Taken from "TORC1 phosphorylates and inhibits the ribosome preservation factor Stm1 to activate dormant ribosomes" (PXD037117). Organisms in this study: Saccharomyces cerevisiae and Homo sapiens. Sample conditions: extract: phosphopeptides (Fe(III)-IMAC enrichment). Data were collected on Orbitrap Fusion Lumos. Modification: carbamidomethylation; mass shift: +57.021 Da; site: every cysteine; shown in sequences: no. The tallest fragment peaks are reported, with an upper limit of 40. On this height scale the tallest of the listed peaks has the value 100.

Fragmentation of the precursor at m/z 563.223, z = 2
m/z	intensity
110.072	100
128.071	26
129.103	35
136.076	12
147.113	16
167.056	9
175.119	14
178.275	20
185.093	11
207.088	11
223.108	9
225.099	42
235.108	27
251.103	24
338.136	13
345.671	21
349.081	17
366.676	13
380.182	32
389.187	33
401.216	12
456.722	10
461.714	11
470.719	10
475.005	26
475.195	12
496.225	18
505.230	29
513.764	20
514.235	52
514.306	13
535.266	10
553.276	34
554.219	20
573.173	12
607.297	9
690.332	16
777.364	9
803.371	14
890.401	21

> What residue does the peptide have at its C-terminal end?
Serine, written S.

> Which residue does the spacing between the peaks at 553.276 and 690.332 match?
With a residue mass of 137.059, histidine (H) matches the gap of 137.056.

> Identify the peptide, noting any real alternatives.
HSTVQHSYS(ph) (prob. 0.95); or HSTVQHS(ph)YS (prob. 0.05)
The peaks do not settle the modification site.

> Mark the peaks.
110.072 immonium H
136.076 immonium Y
207.088 b2-H2O
225.099 b2
251.103 y2-H3PO4
338.136 y3-H3PO4
345.671 b6(2+)
349.081 y2
380.182 b7-H2O(2+)
389.187 b7(2+)
461.714 b8-H2O(2+)
470.719 b8(2+)
475.195 y4-H3PO4
514.235 precursor-H3PO4(2+)
535.266 b5-H2O
553.276 b5
554.219 precursor-H2O(2+)
573.173 y4
690.332 b6
777.364 b7
803.371 y7-H3PO4
890.401 y8-H3PO4

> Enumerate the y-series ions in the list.
y2 and y4.

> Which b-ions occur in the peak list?
b2, b5, b6, b7 and b8.

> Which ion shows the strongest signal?
The annotation at m/z 110.072 is immonium H, which stands for the immonium ion of histidine.

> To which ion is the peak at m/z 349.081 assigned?
Ion: y2. m/z: 349.081. Corresponds to the last 2 residues (YS), charge 1+.